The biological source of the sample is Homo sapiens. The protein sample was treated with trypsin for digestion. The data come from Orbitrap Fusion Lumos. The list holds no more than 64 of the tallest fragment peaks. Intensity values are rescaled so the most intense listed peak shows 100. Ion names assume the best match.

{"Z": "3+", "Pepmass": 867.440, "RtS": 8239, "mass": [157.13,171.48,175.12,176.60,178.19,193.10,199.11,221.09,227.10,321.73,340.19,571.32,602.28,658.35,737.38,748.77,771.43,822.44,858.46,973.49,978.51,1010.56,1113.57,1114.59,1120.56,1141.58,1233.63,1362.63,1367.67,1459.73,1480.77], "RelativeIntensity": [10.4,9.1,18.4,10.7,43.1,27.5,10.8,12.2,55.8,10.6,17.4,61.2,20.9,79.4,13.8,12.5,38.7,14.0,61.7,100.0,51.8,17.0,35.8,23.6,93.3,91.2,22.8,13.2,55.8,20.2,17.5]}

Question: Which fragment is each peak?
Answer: 175.12 -> y1 +R; 571.32 -> y5; 658.35 -> y6 +S; 771.43 -> y7 +L; 858.46 -> y8 +S; 973.49 -> y9 +D; 1120.56 -> y10 +F; 1233.63 -> y11 +L; 1459.73 -> y13 +PE; 221.09 -> b2 +GY; 737.38 -> b6; 978.51 -> b8 +LQ; 1141.58 -> b9 +Y; 1367.67 -> b11 +PE; 1480.77 -> b12 +L; 193.10 -> a2; 199.11 -> internal PE-CO; 227.10 -> internal PE; 340.19 -> internal PEL; 602.28 -> internal PELFD

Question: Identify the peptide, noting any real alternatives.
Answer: GYVNFRLQYPELFDSLSPEAVR
Reliability: 0.99
Also possible: nothing close